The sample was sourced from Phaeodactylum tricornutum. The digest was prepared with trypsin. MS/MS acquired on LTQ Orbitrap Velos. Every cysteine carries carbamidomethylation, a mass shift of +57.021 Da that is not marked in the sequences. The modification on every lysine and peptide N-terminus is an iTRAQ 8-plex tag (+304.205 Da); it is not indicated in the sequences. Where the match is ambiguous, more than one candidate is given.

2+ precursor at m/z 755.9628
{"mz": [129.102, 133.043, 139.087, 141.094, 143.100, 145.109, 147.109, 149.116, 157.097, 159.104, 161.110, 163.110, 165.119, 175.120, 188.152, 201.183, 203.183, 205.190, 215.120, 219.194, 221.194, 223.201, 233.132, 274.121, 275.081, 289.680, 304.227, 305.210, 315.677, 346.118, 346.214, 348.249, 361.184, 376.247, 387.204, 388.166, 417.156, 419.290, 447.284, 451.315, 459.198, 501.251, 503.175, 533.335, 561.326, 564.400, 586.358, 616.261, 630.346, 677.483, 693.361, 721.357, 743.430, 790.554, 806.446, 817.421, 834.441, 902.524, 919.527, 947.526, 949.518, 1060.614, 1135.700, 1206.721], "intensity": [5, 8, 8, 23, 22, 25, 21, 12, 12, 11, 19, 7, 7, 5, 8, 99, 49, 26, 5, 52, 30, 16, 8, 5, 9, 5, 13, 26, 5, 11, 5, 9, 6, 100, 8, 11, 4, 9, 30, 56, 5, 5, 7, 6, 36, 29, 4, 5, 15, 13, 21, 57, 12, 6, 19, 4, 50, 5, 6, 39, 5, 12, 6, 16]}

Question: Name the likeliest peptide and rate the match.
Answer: AANCLLLK 99%

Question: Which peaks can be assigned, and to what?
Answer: 133.043 (imm(C(cam))); 305.210 (tag ion); 346.118 (int ANC); 348.249 (a1); 376.247 (b1); 387.204 (int CLL); 388.166 (int NCL); 419.290 (a2); 447.284 (b2); 451.315 (y1); 459.198 (int ANCL); 533.335 (a3); 561.326 (b3); 564.400 (y2); 677.483 (y3); 693.361 (a4); 721.357 (b4); 806.446 (a5); 817.421 (b5-NH3); 834.441 (b5); 919.527 (a6); 947.526 (b6); 1060.614 (b7)

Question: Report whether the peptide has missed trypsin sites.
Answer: None present.

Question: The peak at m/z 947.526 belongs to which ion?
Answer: The ion b6 accounts for m/z 947.526: the first 6 residues (AANCLL), charge 1+.